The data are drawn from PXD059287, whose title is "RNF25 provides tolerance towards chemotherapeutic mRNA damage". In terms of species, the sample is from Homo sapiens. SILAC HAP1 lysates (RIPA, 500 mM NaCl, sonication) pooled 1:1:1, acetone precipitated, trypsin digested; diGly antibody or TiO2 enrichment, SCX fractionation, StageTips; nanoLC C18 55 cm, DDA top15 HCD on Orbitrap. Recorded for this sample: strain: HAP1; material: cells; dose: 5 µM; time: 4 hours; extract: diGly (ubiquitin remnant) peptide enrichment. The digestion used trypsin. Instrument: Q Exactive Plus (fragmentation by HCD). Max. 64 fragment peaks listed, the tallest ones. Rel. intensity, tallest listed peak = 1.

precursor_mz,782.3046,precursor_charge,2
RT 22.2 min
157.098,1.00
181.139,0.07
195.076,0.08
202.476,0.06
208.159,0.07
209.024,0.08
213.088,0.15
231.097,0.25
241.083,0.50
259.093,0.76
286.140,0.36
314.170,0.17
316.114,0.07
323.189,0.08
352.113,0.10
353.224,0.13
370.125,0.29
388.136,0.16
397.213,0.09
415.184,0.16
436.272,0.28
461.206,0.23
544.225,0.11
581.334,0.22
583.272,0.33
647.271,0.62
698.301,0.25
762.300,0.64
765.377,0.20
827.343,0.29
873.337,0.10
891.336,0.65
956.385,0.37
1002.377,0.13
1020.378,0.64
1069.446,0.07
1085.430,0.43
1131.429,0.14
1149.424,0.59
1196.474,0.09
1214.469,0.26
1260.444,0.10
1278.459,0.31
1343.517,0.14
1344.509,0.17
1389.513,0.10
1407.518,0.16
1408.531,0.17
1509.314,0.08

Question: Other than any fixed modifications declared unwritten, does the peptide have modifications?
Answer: Yes. On the peptide: oxidation on M11 and a heavy SILAC label on R12.

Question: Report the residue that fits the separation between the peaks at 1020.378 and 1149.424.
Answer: Gap: 129.046 | Match: glutamate (E) | Residue mass: 129.043

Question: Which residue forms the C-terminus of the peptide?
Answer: Glutamate, symbol E.

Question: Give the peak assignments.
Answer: b2 157.10; internal EE-CO 231.10; internal EE-H2O 241.08; internal EE 259.09; b3 286.14; y2 314.17; internal EEE-H2O 370.13; internal EEE 388.14; b4 415.18; y3 461.21; b5 544.23; y5-CH4SO 583.27; y5 647.27; y6-CH4SO 698.30; y6 762.30; y7-CH4SO 827.34; y7-H2O 873.34; y7 891.34; y8-CH4SO 956.39; y8-H2O 1002.38; y8 1020.38; y9-CH4SO 1085.43; y9-H2O 1131.43; y9 1149.42; y10-CH4SO 1214.47; y10-H2O 1260.44; y10 1278.46; y11-CH4SO 1343.52; y11-CH4SO isotope 1344.51; y11-H2O 1389.51; y11 1407.52; y11 isotope 1408.53

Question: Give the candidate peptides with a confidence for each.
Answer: GVEEEEEDGEM[+15.9949]R[+10.0083]E - 0.99